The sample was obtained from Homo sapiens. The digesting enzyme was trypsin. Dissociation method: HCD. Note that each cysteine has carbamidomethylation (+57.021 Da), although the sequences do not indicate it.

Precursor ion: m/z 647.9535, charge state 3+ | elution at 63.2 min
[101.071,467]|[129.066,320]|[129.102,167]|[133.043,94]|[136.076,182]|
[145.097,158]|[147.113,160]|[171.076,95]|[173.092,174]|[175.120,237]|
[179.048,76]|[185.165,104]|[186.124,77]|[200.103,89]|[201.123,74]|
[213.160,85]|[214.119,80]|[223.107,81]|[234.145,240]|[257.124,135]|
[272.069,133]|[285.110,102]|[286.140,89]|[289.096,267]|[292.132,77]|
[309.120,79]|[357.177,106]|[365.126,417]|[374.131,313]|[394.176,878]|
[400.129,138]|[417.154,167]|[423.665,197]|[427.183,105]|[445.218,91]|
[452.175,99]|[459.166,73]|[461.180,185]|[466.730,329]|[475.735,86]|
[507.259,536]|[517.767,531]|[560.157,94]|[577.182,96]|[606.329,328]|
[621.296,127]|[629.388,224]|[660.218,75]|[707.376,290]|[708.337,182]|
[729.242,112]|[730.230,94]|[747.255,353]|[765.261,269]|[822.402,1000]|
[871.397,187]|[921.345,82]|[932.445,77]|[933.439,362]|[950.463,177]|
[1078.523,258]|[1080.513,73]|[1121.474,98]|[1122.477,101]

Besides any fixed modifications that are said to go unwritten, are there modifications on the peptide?
Yes. To be listed: deamidation on N11.

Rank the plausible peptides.
QCQCTSVGAQN(+0.98)TVICSK
Posterior probability: 99%
Other contenders: nothing close

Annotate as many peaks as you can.
- y1, 147.113
- y2, 234.145
- y3, 394.176
- y4, 507.259
- y5, 606.329
- y6, 707.376
- y7, 822.402
- y8, 950.463
- y8++, 475.735
- y10, 1078.523
- b2, 289.096
- b3, 417.154
- b4, 577.182
- b6, 765.261
- b8, 921.345
- y1-H2O, 129.102
- y8-H2O, 932.445
- y8-NH3, 933.439
- y8-H2O++, 466.730
- b2-NH3, 272.069
- b3-NH3, 400.129
- b4-NH3, 560.157
- b5-H2O, 660.218
- b6-H2O, 747.255
- a1, 101.071
- int(GA), 129.066
- int(VI-CO), 185.165
- int(AQ), 200.103
- int(TV), 201.123
- int(VI), 213.160
- int(GAQ), 257.124
- Imm-C(cam), 133.043

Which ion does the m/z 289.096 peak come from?
The peak at m/z 289.096 is assigned to b2, which represents the first 2 residues (QC), charge 1+.

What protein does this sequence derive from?
Epithelial cell adhesion molecule (EPCAM, P16422), residues 45 to 61.